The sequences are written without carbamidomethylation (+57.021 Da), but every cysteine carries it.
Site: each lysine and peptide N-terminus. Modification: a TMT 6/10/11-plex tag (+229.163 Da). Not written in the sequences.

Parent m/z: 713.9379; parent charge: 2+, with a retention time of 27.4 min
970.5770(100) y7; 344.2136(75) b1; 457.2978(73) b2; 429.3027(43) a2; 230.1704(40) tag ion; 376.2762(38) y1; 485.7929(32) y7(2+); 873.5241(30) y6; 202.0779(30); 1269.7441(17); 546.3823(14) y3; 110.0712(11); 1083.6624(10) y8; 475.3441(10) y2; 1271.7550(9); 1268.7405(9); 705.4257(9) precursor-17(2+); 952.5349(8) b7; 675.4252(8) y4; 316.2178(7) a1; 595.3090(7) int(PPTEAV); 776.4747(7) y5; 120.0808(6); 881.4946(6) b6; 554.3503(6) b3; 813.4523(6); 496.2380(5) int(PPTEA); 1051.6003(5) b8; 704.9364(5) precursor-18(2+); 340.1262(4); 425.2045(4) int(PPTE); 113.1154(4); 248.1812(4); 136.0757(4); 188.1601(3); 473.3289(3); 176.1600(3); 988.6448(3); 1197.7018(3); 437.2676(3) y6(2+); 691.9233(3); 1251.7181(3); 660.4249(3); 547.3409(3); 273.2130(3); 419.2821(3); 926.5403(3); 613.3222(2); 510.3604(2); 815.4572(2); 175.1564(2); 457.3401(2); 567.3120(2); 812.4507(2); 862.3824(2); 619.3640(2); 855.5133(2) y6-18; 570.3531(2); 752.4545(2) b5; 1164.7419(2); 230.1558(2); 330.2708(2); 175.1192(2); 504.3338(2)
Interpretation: NLPPTEAVK 99%
Modified residues: only the fixed ones; Molecular formula: C59[13C]8H113N13[15N]2O18; Calculated mass: 1425.8597 Da; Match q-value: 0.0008; Precursor neutral mass: 1425.861 Da; Residues the ladder does not order: none

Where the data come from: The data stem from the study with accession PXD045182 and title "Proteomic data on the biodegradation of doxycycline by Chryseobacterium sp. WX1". Sample from Chryseobacterium sp. P567. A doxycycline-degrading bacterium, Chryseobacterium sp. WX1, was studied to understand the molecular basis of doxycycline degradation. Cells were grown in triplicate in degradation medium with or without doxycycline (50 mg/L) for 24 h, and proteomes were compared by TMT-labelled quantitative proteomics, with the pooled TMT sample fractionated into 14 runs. The sample: strain: WX1; material: cells; time: 24 h; medium: doxycycline degradation medium. Digestion protease: trypsin. MS/MS on Orbitrap Exploris 480, fragmentation by HCD.